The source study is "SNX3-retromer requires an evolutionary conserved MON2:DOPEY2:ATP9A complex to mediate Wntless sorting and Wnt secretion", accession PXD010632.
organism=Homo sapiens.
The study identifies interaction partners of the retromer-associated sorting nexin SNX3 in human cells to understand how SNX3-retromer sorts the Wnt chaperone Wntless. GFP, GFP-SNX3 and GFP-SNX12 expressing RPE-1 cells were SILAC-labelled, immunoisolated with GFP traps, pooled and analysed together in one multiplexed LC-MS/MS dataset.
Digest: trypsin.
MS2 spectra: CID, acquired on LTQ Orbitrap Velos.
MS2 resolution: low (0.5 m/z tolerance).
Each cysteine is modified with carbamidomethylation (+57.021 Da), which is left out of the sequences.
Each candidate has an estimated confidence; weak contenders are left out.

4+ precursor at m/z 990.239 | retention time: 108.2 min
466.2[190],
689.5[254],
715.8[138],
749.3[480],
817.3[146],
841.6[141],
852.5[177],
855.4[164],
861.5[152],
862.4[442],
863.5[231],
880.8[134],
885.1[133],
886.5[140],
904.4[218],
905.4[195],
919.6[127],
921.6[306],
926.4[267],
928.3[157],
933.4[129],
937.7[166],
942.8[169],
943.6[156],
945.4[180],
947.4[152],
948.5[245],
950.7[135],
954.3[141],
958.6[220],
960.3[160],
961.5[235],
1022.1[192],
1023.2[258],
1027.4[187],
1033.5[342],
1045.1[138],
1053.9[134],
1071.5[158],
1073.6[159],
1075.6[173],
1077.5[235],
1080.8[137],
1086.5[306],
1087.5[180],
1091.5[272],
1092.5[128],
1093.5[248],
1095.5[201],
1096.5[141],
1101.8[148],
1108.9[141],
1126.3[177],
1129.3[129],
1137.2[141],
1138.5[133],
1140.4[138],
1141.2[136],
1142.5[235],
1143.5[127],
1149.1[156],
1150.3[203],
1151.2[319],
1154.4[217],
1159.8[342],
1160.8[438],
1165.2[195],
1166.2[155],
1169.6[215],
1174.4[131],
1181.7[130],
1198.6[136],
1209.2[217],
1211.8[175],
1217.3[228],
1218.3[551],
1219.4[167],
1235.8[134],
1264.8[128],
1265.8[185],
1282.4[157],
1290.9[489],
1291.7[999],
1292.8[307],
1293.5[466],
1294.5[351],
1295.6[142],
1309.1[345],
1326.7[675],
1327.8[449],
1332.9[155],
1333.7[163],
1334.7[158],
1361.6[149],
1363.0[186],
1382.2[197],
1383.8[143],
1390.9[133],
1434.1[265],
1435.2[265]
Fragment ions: 904.4 is y8, 1033.5 is y9 +E, 1293.5 is y11 +PY, 1022.1 is y17(2+), 1086.5 is y18(2+) +E, 1159.8 is y19(2+) +F, 1290.9 is y21(2+) +FD, 1326.7 is y22(2+) +A, 1390.9 is y23(2+) +Q, 1434.1 is y24(2+) +S, 466.2 is b4, 749.3 is b7 +PGE, 862.4 is b8 +I, 1091.5 is b10 +TQ, 689.5 is b13(2+) +SQA, 958.6 is b17(2+), 1151.2 is b20(2+) +FTH, 886.5 is y8-18, 945.4 is b9-18, 863.5 is b8+i, 1092.5 is b10+i, 1294.5 is y11+i
Ranking:
#1 DLAR(+10)PGEITQSQAFDFEFTHVEK(+8)PYESYTGQNVK(+8), very high, 99%
Chemical formula: C158[13C]18H259N37[15N]8O58
Calculated mass: 3956.9067 Da
Backbone bonds with an ion: 14 of 33
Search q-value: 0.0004
Measured neutral mass: 3956.927 Da